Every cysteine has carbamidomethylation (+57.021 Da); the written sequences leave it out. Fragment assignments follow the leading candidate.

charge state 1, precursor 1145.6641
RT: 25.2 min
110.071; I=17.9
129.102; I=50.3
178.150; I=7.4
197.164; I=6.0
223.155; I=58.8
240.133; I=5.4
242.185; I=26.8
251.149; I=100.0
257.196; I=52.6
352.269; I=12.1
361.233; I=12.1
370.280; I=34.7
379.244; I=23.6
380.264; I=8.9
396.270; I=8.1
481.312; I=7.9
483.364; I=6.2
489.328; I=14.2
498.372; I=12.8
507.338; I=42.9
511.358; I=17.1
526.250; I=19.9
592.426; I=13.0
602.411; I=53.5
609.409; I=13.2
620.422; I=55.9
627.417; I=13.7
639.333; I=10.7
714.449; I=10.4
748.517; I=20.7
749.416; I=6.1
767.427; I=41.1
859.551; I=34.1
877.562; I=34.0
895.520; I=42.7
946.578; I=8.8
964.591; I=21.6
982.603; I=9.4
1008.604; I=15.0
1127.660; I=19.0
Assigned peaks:
526.25: y4
639.33: y5
767.43: y6
895.52: y7
1008.60: y8
251.15: b2
379.24: b3
507.34: b4
620.42: b5
748.52: b6
877.56: b7
964.59: b8
749.42: y6-H2O
489.33: b4-H2O
602.41: b5-H2O
859.55: b7-H2O
946.58: b8-H2O
223.16: a2
592.43: a5
1127.66: p-H2O
242.19: int(LK)
257.20: int(KK)
370.28: int(LKK)
483.36: int(LKKL)
498.37: int(KKLK)
110.07: Imm-H
Ranked matches:
* HLKKLKESY - 0.99
Modifications: none | Theoretical neutral mass: 1144.6604 Da | Precursor neutral mass: 1144.657 Da | Order not fixed by the main ion series: none

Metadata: Sample details: organism: Homo sapiens infected with Mycobacterium bovis BCG; strain: THP-1; material: macrophage-like cells (PMA-differentiated); treatment: infection with BCG-GFP; extract: HLA class I-bound peptides (W6/32 immunoprecipitation); fraction: pooled odd HPLC fractions. The peptides were analyzed without enzymatic digestion. Analysis was carried out on Orbitrap Fusion Lumos.